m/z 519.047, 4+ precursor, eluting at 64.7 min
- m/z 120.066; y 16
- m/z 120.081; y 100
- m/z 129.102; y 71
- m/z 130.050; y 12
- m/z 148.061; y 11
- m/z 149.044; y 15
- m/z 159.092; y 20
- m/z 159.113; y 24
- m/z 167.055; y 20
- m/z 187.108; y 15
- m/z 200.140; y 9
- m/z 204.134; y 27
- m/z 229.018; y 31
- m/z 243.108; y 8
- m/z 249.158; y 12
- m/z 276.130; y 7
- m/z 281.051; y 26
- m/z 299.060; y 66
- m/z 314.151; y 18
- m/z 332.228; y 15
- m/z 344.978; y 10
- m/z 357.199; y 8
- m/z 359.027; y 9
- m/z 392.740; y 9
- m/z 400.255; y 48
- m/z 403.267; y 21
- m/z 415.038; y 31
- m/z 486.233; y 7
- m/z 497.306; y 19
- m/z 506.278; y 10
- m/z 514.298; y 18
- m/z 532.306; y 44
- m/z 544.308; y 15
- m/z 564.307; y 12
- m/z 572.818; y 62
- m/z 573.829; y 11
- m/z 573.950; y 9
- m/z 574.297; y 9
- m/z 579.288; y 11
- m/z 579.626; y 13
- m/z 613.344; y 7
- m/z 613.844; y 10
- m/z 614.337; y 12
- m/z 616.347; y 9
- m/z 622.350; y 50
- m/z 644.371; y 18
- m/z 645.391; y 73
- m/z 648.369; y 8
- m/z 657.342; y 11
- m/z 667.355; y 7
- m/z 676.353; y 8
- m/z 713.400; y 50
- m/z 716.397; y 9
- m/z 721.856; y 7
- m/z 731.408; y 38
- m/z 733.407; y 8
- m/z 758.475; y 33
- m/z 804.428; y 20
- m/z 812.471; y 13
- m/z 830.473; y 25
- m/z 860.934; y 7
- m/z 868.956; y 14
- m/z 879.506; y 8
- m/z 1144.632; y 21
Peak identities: y2 = 204.13; y3 = 332.23; y4 = 403.27; y5 = 532.31; y6 = 645.39; y7 = 758.48; y10²⁺ = 544.31; y11 = 1144.63; y11²⁺ = 572.82; y12²⁺ = 622.35; b2 = 200.14; b4 = 400.26; b5 = 497.31; b5²⁺ = 249.16; b6 = 644.37; b7 = 731.41; b8 = 830.47; y1-H2O = 129.10; y2-NH3 = 187.11; y5-H2O = 514.30; y11-NH3²⁺ = 564.31; y12-H2O²⁺ = 613.34; y12-NH3²⁺ = 613.84; b7-H2O = 713.40; b7-H2O²⁺ = 357.20; b8-H2O = 812.47; int NQ = 243.11; F immonium = 120.08
Best hit: KASIPFSVVGSNQLIEAKGK
Certainty: firm, 99%
Modifications: none | Elemental formula: C93H157N25O28 | Intensity explained: 62% | From protein: Septin-2 (SEPTIN2, Q15019) | Measured neutral mass: 2072.159 Da | Residues whose order the peaks leave open: K1-A2, S3-I4, S11-Q13, G19-K20

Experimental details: The sample was sourced from Homo sapiens. The sample was digested using Lys-N. Spectra were acquired by HCD fragmentation; the instrument was Orbitrap Eclipse.